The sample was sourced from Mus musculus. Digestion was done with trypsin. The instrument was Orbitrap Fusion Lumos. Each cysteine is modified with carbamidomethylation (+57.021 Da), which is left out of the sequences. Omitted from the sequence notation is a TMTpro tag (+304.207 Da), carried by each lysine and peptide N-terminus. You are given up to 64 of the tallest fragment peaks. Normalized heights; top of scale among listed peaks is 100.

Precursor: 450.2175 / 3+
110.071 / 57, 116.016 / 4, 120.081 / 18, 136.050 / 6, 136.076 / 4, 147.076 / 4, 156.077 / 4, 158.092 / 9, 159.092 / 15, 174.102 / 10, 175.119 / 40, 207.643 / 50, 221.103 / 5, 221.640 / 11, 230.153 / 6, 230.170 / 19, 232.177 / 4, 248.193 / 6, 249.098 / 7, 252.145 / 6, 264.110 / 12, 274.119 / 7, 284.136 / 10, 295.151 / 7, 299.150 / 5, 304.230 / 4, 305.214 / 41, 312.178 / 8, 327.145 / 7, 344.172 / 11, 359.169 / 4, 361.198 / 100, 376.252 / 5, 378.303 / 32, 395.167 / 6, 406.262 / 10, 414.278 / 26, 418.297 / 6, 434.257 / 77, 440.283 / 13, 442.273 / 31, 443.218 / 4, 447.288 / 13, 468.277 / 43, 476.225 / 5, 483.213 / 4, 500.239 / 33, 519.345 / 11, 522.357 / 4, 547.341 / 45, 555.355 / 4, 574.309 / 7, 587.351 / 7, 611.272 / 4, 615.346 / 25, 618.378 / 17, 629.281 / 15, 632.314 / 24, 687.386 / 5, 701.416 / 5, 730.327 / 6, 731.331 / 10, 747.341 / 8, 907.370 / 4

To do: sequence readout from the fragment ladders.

Since the precursor at m/z 450.2175 has charge 3+, its neutral mass is 1347.631 Da.

Reading the y ions from the C-terminus, with water plus a proton (19.018) as the start:
y1 175.119: +156.101 = R
y2 361.198: +186.079 = W
y3 476.225: +115.027 = D
y? 632.314: +156.089 = a gap, perhaps R, or G + V
y? 747.341: +115.027 = perhaps D
y? 907.370: +160.029 = C(+57.02)
Last y -> MH+ (whole peptide): 441.27 = H with the terminal +304.21

Together the steps give HC[115.027][156.089]DWR, with each open stretch written as its mass.

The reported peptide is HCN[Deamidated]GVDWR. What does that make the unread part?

N[Deamidated] accounts for the 115.027 gap (calc. 115.027).
GV accounts for the 156.089 gap (calc. 156.090).
Peptide mass: 1347.631 Da (calculated).

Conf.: 0.99
Marked peaks: 175.12 is y1 +R; 361.20 is y2 +W; 476.23 is y3 +D; 632.31 is y5 +GV; 747.34 is y6 +N[Deamidated]; 907.37 is y7 +C; 442.27 is b1 +H; 221.64 is b1^2; 359.17 is b3^2 +CN[Deamidated]; 158.09 is y1-NH3; 344.17 is y2-NH3; 414.28 is a1; 574.31 is a2; 110.07 is imm(H); 159.09 is imm(W); 305.21 is cleaved tag